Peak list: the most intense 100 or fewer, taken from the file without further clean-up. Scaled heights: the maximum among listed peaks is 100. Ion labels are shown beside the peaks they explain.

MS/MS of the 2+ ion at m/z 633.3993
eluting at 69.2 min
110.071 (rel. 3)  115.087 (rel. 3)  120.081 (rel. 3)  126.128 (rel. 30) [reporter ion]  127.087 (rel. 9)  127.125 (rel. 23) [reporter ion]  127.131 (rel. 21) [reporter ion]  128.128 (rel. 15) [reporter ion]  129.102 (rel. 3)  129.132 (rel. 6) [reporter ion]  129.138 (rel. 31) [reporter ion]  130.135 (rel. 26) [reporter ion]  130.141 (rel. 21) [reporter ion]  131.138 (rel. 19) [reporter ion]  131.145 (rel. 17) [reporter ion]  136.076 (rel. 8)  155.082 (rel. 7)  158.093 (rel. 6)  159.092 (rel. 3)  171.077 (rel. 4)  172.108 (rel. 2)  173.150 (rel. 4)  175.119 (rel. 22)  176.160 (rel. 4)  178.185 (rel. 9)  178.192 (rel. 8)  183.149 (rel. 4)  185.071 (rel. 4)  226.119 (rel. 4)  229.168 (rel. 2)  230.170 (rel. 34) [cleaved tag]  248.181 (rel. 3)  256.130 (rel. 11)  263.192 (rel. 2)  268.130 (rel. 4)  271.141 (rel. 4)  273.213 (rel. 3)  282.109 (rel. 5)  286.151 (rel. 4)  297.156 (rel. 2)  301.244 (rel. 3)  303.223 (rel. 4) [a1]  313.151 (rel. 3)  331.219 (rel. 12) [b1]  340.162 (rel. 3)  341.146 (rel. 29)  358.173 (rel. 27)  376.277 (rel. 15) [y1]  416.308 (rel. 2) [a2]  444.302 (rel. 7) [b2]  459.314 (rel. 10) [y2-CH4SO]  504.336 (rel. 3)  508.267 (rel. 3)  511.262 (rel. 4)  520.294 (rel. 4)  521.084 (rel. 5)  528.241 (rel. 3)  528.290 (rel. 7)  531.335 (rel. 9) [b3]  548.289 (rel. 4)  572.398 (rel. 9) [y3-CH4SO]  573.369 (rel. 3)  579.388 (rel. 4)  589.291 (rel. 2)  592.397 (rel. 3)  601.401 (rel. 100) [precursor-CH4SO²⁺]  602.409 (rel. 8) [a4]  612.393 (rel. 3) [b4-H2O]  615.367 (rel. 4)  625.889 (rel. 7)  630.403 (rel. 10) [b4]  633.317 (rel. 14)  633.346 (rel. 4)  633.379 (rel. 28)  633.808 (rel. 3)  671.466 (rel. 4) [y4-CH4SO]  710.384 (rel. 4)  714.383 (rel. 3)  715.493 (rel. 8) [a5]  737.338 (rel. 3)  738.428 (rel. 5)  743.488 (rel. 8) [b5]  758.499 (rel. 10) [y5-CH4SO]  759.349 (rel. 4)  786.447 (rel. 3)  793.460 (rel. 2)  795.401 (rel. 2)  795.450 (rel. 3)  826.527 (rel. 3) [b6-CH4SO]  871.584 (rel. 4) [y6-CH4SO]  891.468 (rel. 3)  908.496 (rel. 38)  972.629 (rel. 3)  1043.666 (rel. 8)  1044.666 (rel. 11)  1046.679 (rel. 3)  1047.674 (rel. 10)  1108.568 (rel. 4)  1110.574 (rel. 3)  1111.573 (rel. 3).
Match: (+229.16)-TISVIM(+15.99)K(+229.16) (confidence 90%)
Mods: a TMT 6/10/11-plex tag on the N-terminus, oxidation on M6 and a TMT 6/10/11-plex tag on K7
Elemental formula: C51[13C]8H106N10[15N]2O15S
Error: +0.8 ppm
Share of listed intensity explained: 52%
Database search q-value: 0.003
Protein match: Sulfide:quinone oxidoreductase, mitochondrial (SQOR, Q9Y6N5)
Neutral mass: 1264.784 Da

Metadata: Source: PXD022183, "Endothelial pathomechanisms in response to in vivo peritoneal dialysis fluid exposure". Sample source (organism): Homo sapiens. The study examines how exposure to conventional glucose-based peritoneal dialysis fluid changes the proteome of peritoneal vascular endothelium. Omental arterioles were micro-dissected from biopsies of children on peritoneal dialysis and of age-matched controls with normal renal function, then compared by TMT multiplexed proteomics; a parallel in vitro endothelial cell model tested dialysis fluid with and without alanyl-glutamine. The peptides result from digestion with trypsin. Fragmentation: HCD; instrument: Q Exactive.